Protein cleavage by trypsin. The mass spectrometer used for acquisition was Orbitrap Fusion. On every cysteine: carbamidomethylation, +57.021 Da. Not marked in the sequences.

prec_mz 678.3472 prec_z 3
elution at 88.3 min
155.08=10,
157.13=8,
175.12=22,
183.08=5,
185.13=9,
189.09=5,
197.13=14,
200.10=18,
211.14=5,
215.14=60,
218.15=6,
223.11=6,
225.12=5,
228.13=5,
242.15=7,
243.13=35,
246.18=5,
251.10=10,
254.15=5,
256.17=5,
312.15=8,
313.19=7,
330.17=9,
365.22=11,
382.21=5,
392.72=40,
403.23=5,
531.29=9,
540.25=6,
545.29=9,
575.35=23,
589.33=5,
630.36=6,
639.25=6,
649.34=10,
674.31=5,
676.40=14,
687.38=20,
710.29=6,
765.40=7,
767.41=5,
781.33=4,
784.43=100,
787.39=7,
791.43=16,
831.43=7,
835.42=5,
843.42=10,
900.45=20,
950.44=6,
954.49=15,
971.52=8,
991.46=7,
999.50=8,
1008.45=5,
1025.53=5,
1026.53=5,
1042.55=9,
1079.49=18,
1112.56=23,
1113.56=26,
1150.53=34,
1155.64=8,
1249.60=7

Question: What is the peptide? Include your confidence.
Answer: AAVQAAHWDEAVPGVQLDR, probability 0.99

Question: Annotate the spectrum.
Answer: 784.43: y(7), 392.72: y(7)++, 1150.53: b(11), 175.12: y(1), 687.38: y(6), 1079.49: b(10), 649.34: b(7), 531.29: y(4), 1249.60: b(12), 242.15: b(3), 950.44: b(9), 540.25: b(10)++, 630.36: y(5), 254.15: internal VPG, 767.41: y(7)-NH3, 403.23: y(3), 382.21: internal PGVQ, 835.42: b(8)
Looks chimeric with: LESAYDTPLFAK, charge 2, m/z 677.85; its peaks: 218.15: y(2), 243.13: b(2), 330.17: b(3), 365.22: y(3), 575.35: y(5), 676.40: y(6), 791.43: y(7), 954.49: y(8), 1025.53: y(9), 1112.56: y(10)